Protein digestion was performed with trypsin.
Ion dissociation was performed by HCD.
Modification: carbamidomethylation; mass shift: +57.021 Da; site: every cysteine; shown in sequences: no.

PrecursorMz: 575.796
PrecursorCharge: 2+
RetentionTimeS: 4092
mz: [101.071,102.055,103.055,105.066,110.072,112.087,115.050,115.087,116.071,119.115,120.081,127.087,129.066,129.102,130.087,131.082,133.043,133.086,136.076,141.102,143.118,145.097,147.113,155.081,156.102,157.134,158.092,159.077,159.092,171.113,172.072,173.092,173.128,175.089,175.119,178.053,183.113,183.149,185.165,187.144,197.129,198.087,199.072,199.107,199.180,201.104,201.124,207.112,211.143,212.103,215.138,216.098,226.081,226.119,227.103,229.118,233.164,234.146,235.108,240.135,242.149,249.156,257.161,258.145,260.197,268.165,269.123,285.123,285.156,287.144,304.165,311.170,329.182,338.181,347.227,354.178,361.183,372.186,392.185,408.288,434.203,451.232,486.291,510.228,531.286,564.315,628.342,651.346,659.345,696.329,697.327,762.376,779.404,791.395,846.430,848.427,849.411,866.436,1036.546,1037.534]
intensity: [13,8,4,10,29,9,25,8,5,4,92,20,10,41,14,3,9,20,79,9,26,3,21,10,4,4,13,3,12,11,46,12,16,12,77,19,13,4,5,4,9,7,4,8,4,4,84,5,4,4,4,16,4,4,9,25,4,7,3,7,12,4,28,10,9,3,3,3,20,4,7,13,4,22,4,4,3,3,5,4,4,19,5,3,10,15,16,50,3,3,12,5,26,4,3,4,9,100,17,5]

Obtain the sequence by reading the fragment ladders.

The 2+ precursor ion, m/z 575.796, has neutral mass 1149.577 Da.

y ions, from the C-terminus, starting at water plus a proton (19.018):
y1 175.119: +156.101 = R
y2 304.165: +129.046 = E
y3 451.232: +147.067 = F
y4 564.315: +113.083 = L/I
y5 651.346: +87.031 = S
y6 779.404: +128.058 = Q
y7 866.436: +87.032 = S
y9 1036.546: +170.110 = tentatively A + V, or G + L/I, order unknown
What is left from the last y ion to MH+: 114.04 = a gap consistent with N, or G + G

The b ions, taken from the N-terminus, build up from a proton (1.007):
b 115.050: +114.043 = a gap consistent with N, or G + G
b 172.072: +57.022 = G
b 285.156: +113.084 = L/I
b 372.186: +87.030 = S

These steps get as far as <gap 114.043>GLSQSLFER, leaving the gaps open. I and L are not distinguished.

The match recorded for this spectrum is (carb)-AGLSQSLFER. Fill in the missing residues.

114.043 Da is (carb)-A, whose residues add up to 114.043.
Its calculated mass is 1149.578 Da, and the precursor gives 1149.577.

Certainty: 0.99
Fragment annotation: y(7) = 866.44 | imm(F) = 120.08 | y(1) = 175.12 | y(5) = 651.35 | b(2) = 172.07 | a(3) = 257.16 | y(6) = 779.40 | b(1) = 115.05 | b(3) = 285.16 | y(3) = 451.23 | y(9) = 1036.55 | y(4) = 564.32 | int. LSQ-H2O = 311.17 | y(1)-NH3 = 158.09 | imm(Q) = 101.07 | int. GLS = 258.15 | y(7)-NH3 = 849.41 | imm(R-NH3) = 112.09 | imm(E) = 102.06 | int. GLS-H2O = 240.14 | y(2) = 304.17 | y(6)-NH3 = 762.38 | y(7)-H2O = 848.43 | y(3)-NH3 = 434.20 | int. LSQ = 329.18 | b(4)-H2O = 354.18 | b(4) = 372.19